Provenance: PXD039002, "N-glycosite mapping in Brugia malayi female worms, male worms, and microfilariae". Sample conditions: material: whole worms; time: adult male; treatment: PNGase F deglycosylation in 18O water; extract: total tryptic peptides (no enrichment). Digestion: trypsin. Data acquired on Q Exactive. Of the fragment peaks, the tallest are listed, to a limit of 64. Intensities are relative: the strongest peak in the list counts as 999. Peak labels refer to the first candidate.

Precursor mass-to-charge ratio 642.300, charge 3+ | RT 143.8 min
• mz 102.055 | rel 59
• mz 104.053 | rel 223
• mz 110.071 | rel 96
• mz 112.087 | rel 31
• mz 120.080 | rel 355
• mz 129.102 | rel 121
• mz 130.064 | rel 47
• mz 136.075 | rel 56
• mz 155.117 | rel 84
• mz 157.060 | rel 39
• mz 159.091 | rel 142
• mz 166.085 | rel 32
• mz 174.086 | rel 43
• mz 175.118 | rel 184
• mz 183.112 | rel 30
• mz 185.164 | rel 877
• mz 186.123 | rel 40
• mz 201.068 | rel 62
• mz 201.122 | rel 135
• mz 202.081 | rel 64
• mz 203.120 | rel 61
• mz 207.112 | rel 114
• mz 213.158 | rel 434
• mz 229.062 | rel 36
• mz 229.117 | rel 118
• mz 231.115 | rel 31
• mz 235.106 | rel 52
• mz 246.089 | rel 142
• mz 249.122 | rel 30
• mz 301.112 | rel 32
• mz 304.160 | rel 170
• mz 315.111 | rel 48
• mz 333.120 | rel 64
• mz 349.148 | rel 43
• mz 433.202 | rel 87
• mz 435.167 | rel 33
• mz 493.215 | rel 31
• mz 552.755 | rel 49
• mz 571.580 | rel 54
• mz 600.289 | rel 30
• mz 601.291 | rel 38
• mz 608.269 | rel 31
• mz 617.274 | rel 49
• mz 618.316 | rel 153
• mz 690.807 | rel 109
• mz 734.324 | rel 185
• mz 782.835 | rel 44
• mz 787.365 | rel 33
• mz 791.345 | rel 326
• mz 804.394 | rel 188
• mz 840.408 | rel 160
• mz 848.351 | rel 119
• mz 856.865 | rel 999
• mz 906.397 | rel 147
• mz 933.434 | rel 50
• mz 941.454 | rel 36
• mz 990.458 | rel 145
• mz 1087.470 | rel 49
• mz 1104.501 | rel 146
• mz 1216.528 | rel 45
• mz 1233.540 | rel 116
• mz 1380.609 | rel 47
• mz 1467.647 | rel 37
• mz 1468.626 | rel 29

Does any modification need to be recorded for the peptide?
Negative.

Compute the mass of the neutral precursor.
1923.878 Da, where the mass equals 3 times (m/z − 1.00728).

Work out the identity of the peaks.
m/z 175.118: y1+ +R
m/z 304.160: y2+ +E
m/z 433.202: y3+ +E
m/z 618.316: y5+ +GK
m/z 804.394: y6+ +W
m/z 933.434: y7+ +E
m/z 990.458: y8+ +G
m/z 1104.501: y9+ +N
m/z 552.755: y9++
m/z 1233.540: y10+ +E
m/z 617.274: y10++
m/z 1380.609: y11+ +F
m/z 690.807: y11++
m/z 1467.647: y12+ +S
m/z 734.324: y12++
m/z 791.345: y13++ +N
m/z 856.865: y14++ +M
m/z 571.580: y14+++
m/z 906.397: y15++ +V
m/z 213.158: b2+ +IV
m/z 601.291: y5-NH3+
m/z 787.365: y6-NH3+
m/z 1087.470: y9-NH3+
m/z 608.269: y10-H2O++
m/z 782.835: y13-NH3++
m/z 848.351: y14-NH3++
m/z 185.164: a2+
m/z 174.086: internal NS-CO
m/z 186.123: internal GK
m/z 202.081: internal NS
m/z 203.120: internal VM-CO
m/z 207.112: internal SF-CO
m/z 231.115: internal VM
m/z 235.106: internal SF
m/z 246.089: internal MN
m/z 301.112: internal ENG
m/z 315.111: internal MNS-H2O
m/z 333.120: internal MNS
m/z 349.148: internal NSF
m/z 102.055: imm E
m/z 104.053: imm M
m/z 112.087: imm R-NH3
m/z 120.080: imm F
m/z 159.091: imm W

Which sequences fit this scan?
IVMNSFENGEWGKEER, firm